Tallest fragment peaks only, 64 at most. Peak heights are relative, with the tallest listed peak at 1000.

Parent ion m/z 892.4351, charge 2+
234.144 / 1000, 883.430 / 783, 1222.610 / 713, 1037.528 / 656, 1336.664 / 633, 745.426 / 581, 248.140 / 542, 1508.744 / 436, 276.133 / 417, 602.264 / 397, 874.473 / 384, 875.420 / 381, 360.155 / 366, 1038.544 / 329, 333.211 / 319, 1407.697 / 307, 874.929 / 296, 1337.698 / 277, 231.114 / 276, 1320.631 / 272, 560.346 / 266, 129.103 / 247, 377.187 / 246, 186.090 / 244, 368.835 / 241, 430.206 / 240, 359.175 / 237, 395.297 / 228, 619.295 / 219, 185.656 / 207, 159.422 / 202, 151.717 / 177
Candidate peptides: {"QFTANGQYEGQNLVSK": "firm, 99%"}
Chemical formula: C77H118N22O27; Theoretical neutral mass: 1782.8537 Da; Mass error: +1.1 ppm; Intensity explained: 76%; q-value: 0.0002; From protein: Alpha-mannosidase (AO090005001458, Q2UPY6); Protein's organism: Aspergillus oryzae; Measured neutral mass: 1782.856 Da
Peak labels:
234.144 / 1000 [y2], 883.430 / 783 [p-H2O^2], 1222.610 / 713 [y11], 1037.528 / 656 [y9], 1336.664 / 633 [y12], 745.426 / 581 [y7], 248.140 / 542 [a2], 1508.744 / 436 [y14], 276.133 / 417 [b2], 602.264 / 397 [b6-NH3], 874.473 / 384 [y8], 875.420 / 381 [?], 360.155 / 366 [b3-NH3], 1038.544 / 329 [?], 333.211 / 319 [y3], 1407.697 / 307 [y13], 874.929 / 296 [?], 1337.698 / 277 [?], 231.114 / 276 [?], 1320.631 / 272 [?], 560.346 / 266 [y5], 129.103 / 247 [y1-H2O], 377.187 / 246 [b3], 186.090 / 244 [internal-AN], 368.835 / 241 [?], 430.206 / 240 [b4-H2O], 359.175 / 237 [b3-H2O], 395.297 / 228 [?], 619.295 / 219 [b6], 185.656 / 207 [?], 159.422 / 202 [?], 151.717 / 177 [?]

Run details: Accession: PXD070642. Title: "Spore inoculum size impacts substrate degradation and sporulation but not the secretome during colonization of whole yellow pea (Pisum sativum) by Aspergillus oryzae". The study covers Lathyrus oleraceus and Aspergillus oryzae RIB40. Conditions of this sample: material: aqueous extract of colonized pea; time: 7 days; medium: whole yellow pea (solid-state fermentation). The peptides result from digestion with trypsin. These spectra were measured on Orbitrap Exploris 480.